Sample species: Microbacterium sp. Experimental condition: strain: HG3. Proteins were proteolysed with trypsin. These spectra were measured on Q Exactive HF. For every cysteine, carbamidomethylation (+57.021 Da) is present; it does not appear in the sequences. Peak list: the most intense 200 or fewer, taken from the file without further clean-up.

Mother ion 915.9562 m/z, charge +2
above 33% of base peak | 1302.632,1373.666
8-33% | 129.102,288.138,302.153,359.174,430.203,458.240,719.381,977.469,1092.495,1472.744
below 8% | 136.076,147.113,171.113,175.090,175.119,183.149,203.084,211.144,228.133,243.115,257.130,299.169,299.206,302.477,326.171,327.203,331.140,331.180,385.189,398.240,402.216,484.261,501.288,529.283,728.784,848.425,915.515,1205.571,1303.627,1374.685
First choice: GVMAVAPLDEEPASAFAR (99%)
Formula: C80H127N21O26S; Mass error: -0.2 ppm; Bonds covered: 10 of 17; Neutral mass: 1829.898 Da; Order not fixed by the main ion series: G1-M3, P12-A17
Marked peaks: a2 129.102 | int AV 171.113 | int MA-28 175.090 | y1 175.119 | int PL-28 183.149 | int MA 203.084 | int PL 211.144 | b3 288.138 | int VMA 302.153 | int PLD 326.171 | a4 331.180 | b4 359.174 | b5 458.240 | a6 501.288 | b6 529.283 | y7 719.381 | y8 848.425 | y9 977.469 | y10 1092.495 | y11 1205.571 | y12 1302.632 | y12+i 1303.627 | y13 1373.666 | y14 1472.744